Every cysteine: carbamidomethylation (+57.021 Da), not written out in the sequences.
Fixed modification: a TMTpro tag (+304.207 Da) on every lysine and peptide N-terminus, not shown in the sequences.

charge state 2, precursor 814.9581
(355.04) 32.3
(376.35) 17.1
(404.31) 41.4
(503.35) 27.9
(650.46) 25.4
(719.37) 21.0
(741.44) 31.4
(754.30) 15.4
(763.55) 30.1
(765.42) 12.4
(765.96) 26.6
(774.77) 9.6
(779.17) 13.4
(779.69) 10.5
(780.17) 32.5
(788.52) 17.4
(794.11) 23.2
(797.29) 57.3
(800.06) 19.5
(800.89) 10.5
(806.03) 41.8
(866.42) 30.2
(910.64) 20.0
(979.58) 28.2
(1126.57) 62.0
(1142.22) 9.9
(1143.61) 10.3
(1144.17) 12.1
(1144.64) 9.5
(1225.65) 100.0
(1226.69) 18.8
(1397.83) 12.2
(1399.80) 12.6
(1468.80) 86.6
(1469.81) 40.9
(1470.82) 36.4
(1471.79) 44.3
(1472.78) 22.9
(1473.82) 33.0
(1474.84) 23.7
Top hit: VVFLFSGQGSQR (fairly confident)
Modified residues: only the fixed ones
Elemental formula: C68[13C]7H118N18[15N]2O20
Calculated monoisotopic mass: 1627.9007 Da
Mass error: +0.6 ppm
Matched intensity: 41%
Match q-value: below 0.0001
Protein match: Malonyl CoA-acyl carrier protein transacylase (KY5_7335, A0A291QLL4)
Residues: 3584-3595
Residues the ladder does not order: S6-R12
Annotation: a1 at 376.35 | b1 at 404.31 | b2 at 503.35 | b3 at 650.46 | y7 at 719.37 | b4 at 763.55 | p-H2O^2+ at 806.03 | y8 at 866.42 | b5 at 910.64 | y9 or b6-H2O at 979.58 | y10 at 1126.57 | y11 at 1225.65 | y11 M+1 at 1226.69

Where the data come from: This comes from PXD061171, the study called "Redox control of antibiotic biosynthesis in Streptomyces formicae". The sample under study is from Streptomyces formicae. Experimental condition: material: whole-cell biomass; medium: SFM agar; time: 5 days growth. The proteins underwent trypsin digestion. The fragmentation method was CID, and the measurements were made on Orbitrap Eclipse. Low-resolution MS/MS; allow 0.5 m/z on fragment masses.